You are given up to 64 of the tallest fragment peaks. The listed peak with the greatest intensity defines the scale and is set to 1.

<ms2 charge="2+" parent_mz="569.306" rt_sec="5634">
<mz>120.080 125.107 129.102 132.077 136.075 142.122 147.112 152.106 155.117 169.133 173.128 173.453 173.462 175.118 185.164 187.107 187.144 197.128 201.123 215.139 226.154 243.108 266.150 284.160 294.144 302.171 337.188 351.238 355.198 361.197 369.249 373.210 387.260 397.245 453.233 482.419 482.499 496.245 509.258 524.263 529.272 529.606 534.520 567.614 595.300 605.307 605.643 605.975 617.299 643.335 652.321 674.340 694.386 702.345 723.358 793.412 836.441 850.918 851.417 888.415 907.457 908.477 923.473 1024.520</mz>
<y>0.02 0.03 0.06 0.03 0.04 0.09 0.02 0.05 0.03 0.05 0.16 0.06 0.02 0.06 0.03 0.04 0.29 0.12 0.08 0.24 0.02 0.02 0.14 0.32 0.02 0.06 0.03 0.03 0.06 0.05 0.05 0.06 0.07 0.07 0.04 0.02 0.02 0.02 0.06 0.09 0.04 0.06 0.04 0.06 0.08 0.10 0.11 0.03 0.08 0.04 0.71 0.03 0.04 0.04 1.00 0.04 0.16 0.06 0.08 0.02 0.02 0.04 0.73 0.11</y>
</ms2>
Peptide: LTSIAGAYWR (0.99)
PTMs: none
Formula: C53H80N14O14
Calculated mass: 1136.5978 Da
Backbone bonds with an ion: 9 of 9
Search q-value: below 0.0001
Residues whose order the peaks leave open: none
Annotation: 175.118 -> y1 | 361.197 -> y2 | 524.263 -> y3 | 595.300 -> y4 | 652.321 -> y5 | 723.358 -> y6 | 836.441 -> y7 | 923.473 -> y8 | 1024.520 -> y9 | 215.139 -> b2 | 302.171 -> b3 | 453.233 -> y8-18^2 | 197.128 -> b2-18 | 284.160 -> b3-18 | 397.245 -> b4-18 | 187.144 -> a2 | 173.128 -> internal-SI-28 | 201.123 -> internal-SI | 373.210 -> internal-TSIA | 136.075 -> Y immonium

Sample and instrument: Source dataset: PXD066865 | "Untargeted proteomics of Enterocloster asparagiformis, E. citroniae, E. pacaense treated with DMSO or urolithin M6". The sample: material: cell lysate; treatment: vehicle (DMSO); time: 4 h. For digestion, trypsin was used. Mass spectrometer used: Orbitrap Fusion.